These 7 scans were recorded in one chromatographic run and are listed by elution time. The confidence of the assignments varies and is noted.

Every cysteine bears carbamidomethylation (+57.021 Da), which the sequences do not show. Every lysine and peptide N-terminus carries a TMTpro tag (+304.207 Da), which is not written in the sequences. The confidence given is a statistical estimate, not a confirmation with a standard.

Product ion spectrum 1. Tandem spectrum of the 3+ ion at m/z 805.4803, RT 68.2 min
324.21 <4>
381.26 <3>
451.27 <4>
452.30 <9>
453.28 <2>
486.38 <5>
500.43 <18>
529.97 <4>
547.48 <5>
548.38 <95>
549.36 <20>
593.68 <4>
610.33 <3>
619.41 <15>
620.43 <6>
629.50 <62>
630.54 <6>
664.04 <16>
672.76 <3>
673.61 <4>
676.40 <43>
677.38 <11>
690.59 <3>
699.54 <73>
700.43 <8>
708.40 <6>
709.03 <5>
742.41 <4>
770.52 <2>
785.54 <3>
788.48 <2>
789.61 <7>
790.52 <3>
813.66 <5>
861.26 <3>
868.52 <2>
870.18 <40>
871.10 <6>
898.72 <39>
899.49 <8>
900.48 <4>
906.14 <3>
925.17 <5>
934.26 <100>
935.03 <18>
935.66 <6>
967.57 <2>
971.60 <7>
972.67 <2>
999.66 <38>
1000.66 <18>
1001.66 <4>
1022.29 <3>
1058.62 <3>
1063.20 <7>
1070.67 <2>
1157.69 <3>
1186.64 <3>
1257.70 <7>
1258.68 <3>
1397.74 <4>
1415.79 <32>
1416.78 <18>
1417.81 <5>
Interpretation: PVQISAASQASAPILGAPK (confidence 99%)
Modified residues: only the fixed ones
Theoretical neutral mass: 2413.4190 Da
Intensity explained: 83%
Matched peaks: y1 = 451.27; y2 = 548.38; y3 = 619.41; y4 = 676.40; y5 = 789.61; y6++ = 452.30; y7 = 999.66; y7++ = 500.43; y8 = 1070.67; y9 = 1157.69; b4 = 742.41; b7 = 971.60; b8 = 1058.62; b9 = 1186.64; b10 = 1257.70; b12 = 1415.79; b12++ = 708.40; b14++ = 813.66; b15++ = 870.18; b16++ = 898.72; b17++ = 934.26; b11-H2O++ = 664.04; b12-H2O = 1397.74; b12-H2O++ = 699.54; b17-H2O++ = 925.17; b10++ or b3 = 629.50; y2 13C = 549.36; y4 13C = 677.38; y5 13C = 790.52; b7 13C = 972.67; y7 13C = 1000.66; b10 13C = 1258.68; b12 13C = 1416.78

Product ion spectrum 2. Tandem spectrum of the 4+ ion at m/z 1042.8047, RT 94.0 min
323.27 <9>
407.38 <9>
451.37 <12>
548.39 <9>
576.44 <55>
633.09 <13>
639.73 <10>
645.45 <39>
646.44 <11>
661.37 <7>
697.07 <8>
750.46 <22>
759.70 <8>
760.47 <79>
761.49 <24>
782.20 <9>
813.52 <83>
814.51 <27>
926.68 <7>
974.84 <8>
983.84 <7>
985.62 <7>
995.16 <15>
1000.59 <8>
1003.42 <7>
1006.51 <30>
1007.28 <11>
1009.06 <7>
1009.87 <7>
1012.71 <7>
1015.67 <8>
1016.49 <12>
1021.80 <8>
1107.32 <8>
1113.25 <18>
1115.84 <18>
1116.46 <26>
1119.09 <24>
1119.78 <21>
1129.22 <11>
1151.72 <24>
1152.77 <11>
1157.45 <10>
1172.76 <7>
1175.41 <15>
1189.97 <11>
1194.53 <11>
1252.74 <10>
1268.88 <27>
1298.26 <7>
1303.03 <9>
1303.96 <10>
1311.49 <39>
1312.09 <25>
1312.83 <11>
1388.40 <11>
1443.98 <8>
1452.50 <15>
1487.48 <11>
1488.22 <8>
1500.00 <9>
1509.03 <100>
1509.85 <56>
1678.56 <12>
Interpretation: AGEVVPPAM[Oxidation]YQFSQYVCQQTGLQIPQLPAPPK with an M+1 precursor (confidence 85%)
Modified residues: oxidation on M9
Theoretical neutral mass: 4166.1830 Da
Intensity explained: 54%
Matched peaks: y1 = 451.37; y2 = 548.39; y3 = 645.45; y3++ = 323.27; y5 = 813.52; y5++ = 407.38; y6 = 926.68; y8 = 1151.72; y8++ = 576.44; y9++ = 633.09; y10++ = 697.07; y12++ = 782.20; b4 = 661.37; b5 = 760.47; b9 = 1172.76; b15++ = 995.16; b19++ = 1252.74; b20++ = 1303.03; b22++ = 1388.40; b23++ = 1452.50; b24++ = 1509.03; b17-H2O++ = 1115.84; b24-H2O++ = 1500.00; y3 13C = 646.44; b5 13C = 761.49; y5 13C = 814.51; y8 13C = 1152.77

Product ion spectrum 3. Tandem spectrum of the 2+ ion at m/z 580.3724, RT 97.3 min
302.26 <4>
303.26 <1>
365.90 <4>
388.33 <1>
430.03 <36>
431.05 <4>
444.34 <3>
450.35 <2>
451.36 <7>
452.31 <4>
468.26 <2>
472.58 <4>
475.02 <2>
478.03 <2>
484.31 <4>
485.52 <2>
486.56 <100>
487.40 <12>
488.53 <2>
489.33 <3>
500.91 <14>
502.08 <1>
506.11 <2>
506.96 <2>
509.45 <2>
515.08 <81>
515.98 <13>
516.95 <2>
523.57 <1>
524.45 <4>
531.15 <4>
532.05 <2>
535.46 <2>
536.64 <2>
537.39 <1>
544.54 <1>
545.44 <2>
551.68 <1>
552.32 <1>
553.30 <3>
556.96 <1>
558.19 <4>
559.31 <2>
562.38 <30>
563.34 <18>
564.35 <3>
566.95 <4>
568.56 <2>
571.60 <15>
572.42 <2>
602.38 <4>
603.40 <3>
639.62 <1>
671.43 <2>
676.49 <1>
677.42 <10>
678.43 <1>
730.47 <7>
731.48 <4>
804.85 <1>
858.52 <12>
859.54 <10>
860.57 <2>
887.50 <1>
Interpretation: AILQQLGL (confidence 45%)
Matched peaks: y3 = 302.26; b2 = 489.33; b3 = 602.38; b4 = 730.47; b5 = 858.52; precursor-H2O++ = 571.60

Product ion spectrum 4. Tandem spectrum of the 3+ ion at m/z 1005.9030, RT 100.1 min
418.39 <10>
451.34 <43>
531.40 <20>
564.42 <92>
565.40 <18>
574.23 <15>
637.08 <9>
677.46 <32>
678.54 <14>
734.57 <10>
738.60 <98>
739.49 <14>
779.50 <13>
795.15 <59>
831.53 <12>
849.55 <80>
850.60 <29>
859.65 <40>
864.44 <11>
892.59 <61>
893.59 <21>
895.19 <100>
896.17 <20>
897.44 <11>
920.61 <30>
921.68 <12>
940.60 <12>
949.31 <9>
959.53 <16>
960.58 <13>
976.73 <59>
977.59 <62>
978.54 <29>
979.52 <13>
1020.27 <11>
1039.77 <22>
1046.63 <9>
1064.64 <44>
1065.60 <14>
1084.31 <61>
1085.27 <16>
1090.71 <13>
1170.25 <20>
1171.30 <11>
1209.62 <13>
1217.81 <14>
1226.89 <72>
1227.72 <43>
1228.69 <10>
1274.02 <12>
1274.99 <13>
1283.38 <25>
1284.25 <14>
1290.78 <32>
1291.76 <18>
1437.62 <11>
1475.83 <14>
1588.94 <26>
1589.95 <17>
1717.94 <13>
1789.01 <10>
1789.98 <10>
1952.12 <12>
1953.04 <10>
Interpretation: IITM[Oxidation]LPTSINAIEAYSGAN[Deamidated]GILK (confidence 98%)
Modified residues: oxidation on M4 and deamidation on N19
Theoretical neutral mass: 3014.6859 Da
Intensity explained: 88%
Matched peaks: y1 = 451.34; y2 = 564.42; y3 = 677.46; y4 = 734.57; y5 = 849.55; y6 = 920.61; y7 = 977.59; y8 = 1064.64; y9 = 1227.72; b1 = 418.39; b2 = 531.40; b4 = 779.50; b5 = 892.59; b7 = 1090.71; b9 = 1290.78; b11 = 1475.83; b11++ = 738.60; b12 = 1588.94; b12++ = 795.15; b13 = 1717.94; b13++ = 859.65; b14 = 1789.01; b14++ = 895.19; b15 = 1952.12; b15++ = 976.73; b16++ = 1020.27; b18++ = 1084.31; b20++ = 1170.25; b21++ = 1226.89; b22++ = 1283.38; y5-H2O = 831.53; y7-H2O = 959.53; y8-H2O = 1046.63; y9-H2O = 1209.62; b17-H2O++ = 1039.77; b21-H2O++ = 1217.81; y2 13C = 565.40; y3 13C = 678.54; y5 13C = 850.60; b5 13C = 893.59; y6 13C = 921.68; y7 13C = 978.54; y8 13C = 1065.60; y9 13C = 1228.69; b9 13C = 1291.76; b12 13C = 1589.95; b14 13C = 1789.98; b15 13C = 1953.04

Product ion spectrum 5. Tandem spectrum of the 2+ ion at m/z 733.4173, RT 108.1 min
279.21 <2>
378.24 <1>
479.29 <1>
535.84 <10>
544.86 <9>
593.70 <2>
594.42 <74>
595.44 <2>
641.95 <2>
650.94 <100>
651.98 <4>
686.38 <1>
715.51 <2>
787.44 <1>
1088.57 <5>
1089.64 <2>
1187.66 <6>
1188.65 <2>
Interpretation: YFATTSIVLF (confidence 90%)
Modified residues: only the fixed ones
Theoretical neutral mass: 1464.8189 Da
Intensity explained: 13%
Matched peaks: y2 = 279.21; y3 = 378.24; b3 = 686.38; b4 = 787.44; b7 = 1088.57; b7++ = 544.86; b8 = 1187.66; b7 13C = 1089.64; b8 13C = 1188.65

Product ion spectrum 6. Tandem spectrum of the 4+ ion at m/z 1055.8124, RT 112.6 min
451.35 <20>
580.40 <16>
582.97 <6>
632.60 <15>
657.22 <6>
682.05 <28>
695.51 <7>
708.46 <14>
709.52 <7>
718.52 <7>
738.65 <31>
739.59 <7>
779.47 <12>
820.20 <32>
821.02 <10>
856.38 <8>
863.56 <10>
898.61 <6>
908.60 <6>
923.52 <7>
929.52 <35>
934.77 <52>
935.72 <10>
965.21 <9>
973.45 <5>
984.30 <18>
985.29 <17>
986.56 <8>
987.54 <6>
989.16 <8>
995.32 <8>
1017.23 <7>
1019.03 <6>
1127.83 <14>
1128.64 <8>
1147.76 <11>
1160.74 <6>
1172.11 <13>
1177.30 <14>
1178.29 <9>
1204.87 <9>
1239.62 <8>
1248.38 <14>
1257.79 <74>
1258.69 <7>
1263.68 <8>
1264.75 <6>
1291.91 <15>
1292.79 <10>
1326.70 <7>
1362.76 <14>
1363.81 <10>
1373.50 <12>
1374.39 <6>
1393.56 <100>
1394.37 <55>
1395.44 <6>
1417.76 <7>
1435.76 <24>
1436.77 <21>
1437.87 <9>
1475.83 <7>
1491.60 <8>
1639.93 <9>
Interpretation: AFVEQVAN[Deamidated]VVLYSSDYYVKPVAMEEAQEK (confidence 70%); or AFVEQ[Deamidated]VANVVLYSSDYYVKPVAMEEAQEK (confidence 20%)
The doubt is over which residue is modified.
Matched peaks, assuming the first: y1 = 451.35; y2 = 580.40; y3 = 708.46; y4 = 779.47; y5 = 908.60; y8 = 1239.62; y10 = 1435.76; y10++ = 718.52; y11++ = 934.77; y12++ = 984.30; y15++ = 1204.87; y16++ = 1248.38; y17++ = 1291.91; y18++ = 1373.50; y20+++ = 986.56; b8++ = 582.97; b9 = 1263.68; b9++ = 632.60; b10 = 1362.76; b10++ = 682.05; b11 = 1475.83; b11++ = 738.65; b12++ = 820.20; b13++ = 863.56; b17++ = 1127.83; b18++ = 1177.30; b19++ = 1393.56; b21++ = 1491.60; y10-H2O = 1417.76; y3 13C = 709.52; b9 13C = 1264.75; b10 13C = 1363.81; y10 13C = 1436.77

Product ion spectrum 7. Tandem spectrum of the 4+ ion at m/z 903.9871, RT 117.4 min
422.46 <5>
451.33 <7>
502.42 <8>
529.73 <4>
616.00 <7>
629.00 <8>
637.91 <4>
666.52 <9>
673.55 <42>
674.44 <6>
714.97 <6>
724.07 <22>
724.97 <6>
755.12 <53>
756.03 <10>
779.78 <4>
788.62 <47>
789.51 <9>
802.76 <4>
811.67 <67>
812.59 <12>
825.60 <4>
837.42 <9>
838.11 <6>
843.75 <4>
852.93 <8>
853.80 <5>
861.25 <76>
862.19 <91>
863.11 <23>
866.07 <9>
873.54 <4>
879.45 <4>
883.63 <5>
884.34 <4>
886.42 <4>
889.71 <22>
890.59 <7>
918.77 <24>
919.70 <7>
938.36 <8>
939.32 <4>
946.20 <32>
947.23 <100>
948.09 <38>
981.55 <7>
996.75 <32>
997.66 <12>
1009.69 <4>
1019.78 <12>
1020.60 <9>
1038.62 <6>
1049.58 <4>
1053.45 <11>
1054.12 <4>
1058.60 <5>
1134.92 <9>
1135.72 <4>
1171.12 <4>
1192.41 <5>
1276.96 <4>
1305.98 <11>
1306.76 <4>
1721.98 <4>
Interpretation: AIGALQEASEAYLVGLFEDTNLCAIHAK (confidence 99%)
Modified residues: only the fixed ones
Theoretical neutral mass: 3611.9155 Da
Intensity explained: 72%
Matched peaks: y1 = 451.33; y5++ = 422.46; y6++ = 502.42; y8++ = 616.00; y9++ = 666.52; y10++ = 724.07; y11++ = 788.62; y12++ = 862.19; y13++ = 918.77; y14++ = 947.23; y15++ = 996.75; y16++ = 1053.45; y17++ = 1134.92; b8 = 1058.60; b11++ = 673.55; b12++ = 755.12; b13++ = 811.67; b14++ = 861.25; b15++ = 889.71; b16++ = 946.20; b17++ = 1019.78; b20++ = 1192.41; b22++ = 1305.98; y5-H2O = 825.60; y14-H2O++ or y14-NH3++ = 938.36

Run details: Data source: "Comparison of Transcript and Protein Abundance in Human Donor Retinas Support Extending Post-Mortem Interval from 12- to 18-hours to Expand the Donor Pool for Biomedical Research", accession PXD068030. The sample comes from Homo sapiens. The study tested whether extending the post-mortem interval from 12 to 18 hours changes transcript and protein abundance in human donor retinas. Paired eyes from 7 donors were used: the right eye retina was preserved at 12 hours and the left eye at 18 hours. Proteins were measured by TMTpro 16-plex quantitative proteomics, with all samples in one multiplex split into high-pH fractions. Recorded for this sample: material: retina (macular punch inferior to fovea); mixed in multiplex: post-mortem interval 12 h and 18 h, 7 donors; fraction: high pH fraction 32% acetonitrile. Digestion was done with trypsin. The fragmentation method was CID, and the measurements were made on Orbitrap Eclipse. Low-resolution MS/MS; allow 0.5 m/z on fragment masses.